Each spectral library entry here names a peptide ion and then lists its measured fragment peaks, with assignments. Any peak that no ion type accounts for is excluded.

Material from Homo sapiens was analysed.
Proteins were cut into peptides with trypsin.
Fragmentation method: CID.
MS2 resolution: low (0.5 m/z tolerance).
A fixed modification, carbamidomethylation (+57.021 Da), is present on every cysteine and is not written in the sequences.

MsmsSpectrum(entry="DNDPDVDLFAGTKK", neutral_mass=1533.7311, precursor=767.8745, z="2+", peak_list=[
    (328.11,32,"b3-NH3"),
    (345.14,35,"b3"),
    (504.29,42,"y5"),
    (540.27,19,"b5-NH3"),
    (595.95,999,"y11 2+"),
    (638.39,25,"b6-H2O"),
    (651.42,66,"y6"),
    (653.50,120,"y12 2+"),
    (656.27,41,"b6"),
    (710.42,267,"y13 2+"),
    (746.53,42,"y7-H2O"),
    (753.34,30,"b7-H2O"),
    (758.54,106,"prec-H2O 2+"),
    (879.52,93,"y8"),
    (880.51,43,"y8 isotope"),
    (884.43,17,"b8"),
    (978.56,89,"y9"),
    (979.67,68,"y9 isotope"),
    (1093.62,35,"y10"),
    (1190.76,146,"y11"),
    (1191.79,68,"y11 isotope")
])
Estimated probability: 0.99